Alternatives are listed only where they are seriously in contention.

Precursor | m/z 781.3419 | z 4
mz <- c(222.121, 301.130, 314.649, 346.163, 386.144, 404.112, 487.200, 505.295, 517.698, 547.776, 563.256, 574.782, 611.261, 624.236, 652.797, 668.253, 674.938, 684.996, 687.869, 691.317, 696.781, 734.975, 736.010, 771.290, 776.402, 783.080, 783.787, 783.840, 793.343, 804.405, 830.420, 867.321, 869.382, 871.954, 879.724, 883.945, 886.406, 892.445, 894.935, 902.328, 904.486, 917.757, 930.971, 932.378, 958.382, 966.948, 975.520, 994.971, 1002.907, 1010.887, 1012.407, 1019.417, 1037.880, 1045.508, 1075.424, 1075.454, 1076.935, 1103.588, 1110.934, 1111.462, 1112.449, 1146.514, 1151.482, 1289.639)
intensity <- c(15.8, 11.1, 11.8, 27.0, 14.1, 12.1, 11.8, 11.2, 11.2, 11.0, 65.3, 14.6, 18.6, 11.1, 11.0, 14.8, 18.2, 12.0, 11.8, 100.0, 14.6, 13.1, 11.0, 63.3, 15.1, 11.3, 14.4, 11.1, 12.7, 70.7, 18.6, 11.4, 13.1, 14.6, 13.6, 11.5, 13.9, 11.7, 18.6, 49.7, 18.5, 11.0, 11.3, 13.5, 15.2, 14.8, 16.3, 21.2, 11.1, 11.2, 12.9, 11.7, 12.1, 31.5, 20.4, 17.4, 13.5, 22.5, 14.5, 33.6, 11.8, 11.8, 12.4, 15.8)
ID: HYYFC[+57.0215]MMTEAEQDKWQAVLQDC[+57.0215]IR
ID confidence: confident
Modifications: carbamidomethylation on C5 and carbamidomethylation on C22
Formula: C136H200N36O41S4
Precursor mass error: -5.4 ppm
Explained intensity: 44%
Protein match: Protein Niban 2 (NIBAN2, Q96TA1)
Residues: 169-192
Protein's organism: Homo sapiens
Measured neutral mass: 3121.338 Da
Order not fixed by the main ion series: H1-Y2, Y3-F4, E9-A10, Q12-W15, Q16-V18, D21-R24
Peak identities:
563.256 → y4+
691.317 → y5+ +Q
346.163 → y5++
804.405 → y6+ +L
830.420 → y13++
894.935 → y14++ +E
994.971 → y16++ +EA
1045.508 → y17++ +T
301.130 → b2+ +HY
611.261 → b4+ +YF
771.290 → b5+ +C[+57.0215]
386.144 → b5++
902.328 → b6+ +M
1010.887 → b15++
1151.482 → b18-NH3++

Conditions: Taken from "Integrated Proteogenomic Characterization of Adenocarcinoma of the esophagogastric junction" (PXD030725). The sample analysed here came from Homo sapiens. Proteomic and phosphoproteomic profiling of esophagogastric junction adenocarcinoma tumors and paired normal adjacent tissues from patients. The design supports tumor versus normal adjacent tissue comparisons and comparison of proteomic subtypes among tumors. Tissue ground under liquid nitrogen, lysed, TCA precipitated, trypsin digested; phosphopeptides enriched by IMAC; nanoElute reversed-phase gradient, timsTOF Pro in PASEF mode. Sample conditions: material: esophagogastric junction tissue. Protease used: trypsin.